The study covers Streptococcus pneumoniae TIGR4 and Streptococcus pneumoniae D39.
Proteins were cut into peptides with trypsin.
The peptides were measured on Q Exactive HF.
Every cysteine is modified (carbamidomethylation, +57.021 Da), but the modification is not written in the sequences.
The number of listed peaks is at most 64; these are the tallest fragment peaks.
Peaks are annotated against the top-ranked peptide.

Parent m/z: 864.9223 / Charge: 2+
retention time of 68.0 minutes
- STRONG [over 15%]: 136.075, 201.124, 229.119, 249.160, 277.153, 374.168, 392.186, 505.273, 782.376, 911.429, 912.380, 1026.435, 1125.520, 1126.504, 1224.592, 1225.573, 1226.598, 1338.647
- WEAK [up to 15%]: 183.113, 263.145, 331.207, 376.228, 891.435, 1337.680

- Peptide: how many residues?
  It contains 15 residues.

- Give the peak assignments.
  136.08: immonium Y, 201.12: a2, 229.12: b2, 374.17: b3-H2O, 376.23: VYL internal, 392.19: b3, 505.27: b4, 782.38: y7, 911.43: y8, 1026.44: y9, 1125.52: y10, 1224.59: y11, 1337.68: y12

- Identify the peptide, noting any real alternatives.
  {"EVYLVVDENSTFASR": "secure"}

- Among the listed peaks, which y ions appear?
  y7, y8, y9, y10, y11 and y12.

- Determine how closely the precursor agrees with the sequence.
  The deviation from the calculated m/z of 864.9256 is -3.8 ppm.